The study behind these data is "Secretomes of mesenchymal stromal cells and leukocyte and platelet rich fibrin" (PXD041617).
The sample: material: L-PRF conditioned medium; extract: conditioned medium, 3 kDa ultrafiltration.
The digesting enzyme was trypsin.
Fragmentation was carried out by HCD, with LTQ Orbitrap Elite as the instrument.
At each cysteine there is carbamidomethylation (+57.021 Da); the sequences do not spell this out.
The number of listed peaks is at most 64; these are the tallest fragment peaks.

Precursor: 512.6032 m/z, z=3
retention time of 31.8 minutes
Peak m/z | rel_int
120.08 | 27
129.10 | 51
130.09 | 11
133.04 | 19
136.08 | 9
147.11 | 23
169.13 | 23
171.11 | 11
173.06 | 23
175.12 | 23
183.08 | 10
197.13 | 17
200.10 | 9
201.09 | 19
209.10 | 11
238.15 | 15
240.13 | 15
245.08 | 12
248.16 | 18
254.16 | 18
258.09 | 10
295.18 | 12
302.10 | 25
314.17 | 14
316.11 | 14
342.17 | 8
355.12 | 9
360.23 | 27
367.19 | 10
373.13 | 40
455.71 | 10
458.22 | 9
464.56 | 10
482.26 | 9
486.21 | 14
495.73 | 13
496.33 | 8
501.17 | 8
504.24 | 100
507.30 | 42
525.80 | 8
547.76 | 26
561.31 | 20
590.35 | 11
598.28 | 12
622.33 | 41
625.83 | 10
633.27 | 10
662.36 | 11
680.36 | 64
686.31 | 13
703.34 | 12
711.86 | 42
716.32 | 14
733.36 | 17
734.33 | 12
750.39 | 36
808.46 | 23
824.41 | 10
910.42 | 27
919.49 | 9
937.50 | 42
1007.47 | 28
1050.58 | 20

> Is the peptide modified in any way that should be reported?
No reportable modification.

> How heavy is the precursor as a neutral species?
Result 1534.788 Da; calc: (m/z − 1.00728) × 3.

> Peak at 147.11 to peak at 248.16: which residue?
The spacing of 101.05 matches threonine (T), whose residue mass is 101.05.

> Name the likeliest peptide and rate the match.
IGDEAIEKPTYATK (confidence 0.99)

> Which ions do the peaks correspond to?
147.11,y1
248.16,y2
482.26,y4
680.36,y6
808.46,y7
937.50,y8
1050.58,y9
525.80,y9 2+
561.31,y10 2+
625.83,y11 2+
711.86,y13 2+
171.11,b2
486.21,b5
129.10,y1-H2O
130.09,y1-NH3
662.36,y6-H2O
919.49,y8-H2O
703.34,y13-NH3 2+
458.22,a5
302.10,internal GDE
314.17,internal EAI
316.11,internal DEA
373.13,internal GDEA
136.08,Y immonium

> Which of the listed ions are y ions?
y1, y2, y4, y6, y7, y8, y9, y10, y11 and y13.

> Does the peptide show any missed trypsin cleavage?
The peptide contains none.

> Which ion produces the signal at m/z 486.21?
m/z 486.21, ion b5, the first 5 residues (IGDEA), charge 1+.